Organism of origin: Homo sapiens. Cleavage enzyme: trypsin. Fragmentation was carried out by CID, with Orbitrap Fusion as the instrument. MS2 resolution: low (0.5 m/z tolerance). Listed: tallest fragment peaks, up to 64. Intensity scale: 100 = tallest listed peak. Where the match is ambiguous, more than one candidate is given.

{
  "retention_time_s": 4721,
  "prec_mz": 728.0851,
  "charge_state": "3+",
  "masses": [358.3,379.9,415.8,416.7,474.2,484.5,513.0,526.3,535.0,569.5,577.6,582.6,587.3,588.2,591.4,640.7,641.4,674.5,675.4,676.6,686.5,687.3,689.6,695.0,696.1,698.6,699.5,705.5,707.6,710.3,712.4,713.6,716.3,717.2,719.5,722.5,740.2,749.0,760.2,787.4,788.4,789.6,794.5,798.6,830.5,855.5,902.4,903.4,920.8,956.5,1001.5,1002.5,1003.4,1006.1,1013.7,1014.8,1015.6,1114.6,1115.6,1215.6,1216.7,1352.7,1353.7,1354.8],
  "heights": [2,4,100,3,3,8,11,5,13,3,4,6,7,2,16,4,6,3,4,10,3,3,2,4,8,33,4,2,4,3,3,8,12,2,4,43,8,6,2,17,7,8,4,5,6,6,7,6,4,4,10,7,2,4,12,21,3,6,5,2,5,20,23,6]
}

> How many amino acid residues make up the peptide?
15 amino acid residues.

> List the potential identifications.
[+229.1629]-K[+229.1629]QDHTIVDTVLMAPR
How sure: very high, 99%

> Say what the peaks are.
474.2 = y4 | 587.3 = y5 | 686.5 = y6 | 787.4 = y7 | 902.4 = y8 | 1001.5 = y9 | 1114.6 = y10 | 1215.6 = y11 | 1352.7 = y12 | 676.6 = y12++ | 358.3 = b2++ | 830.5 = b3 | 415.8 = b3++ | 484.5 = b4++ | 535.0 = b5++ | 591.4 = b6++ | 698.6 = b8++ | 749.0 = b9++ | 789.6 = b10-H2O++ or y14-H2O++ | 722.5 = parent-H2O+++ | 588.2 = y5 iso1 | 788.4 = y7 iso1 | 1002.5 = y9 iso1 | 1115.6 = y10 iso1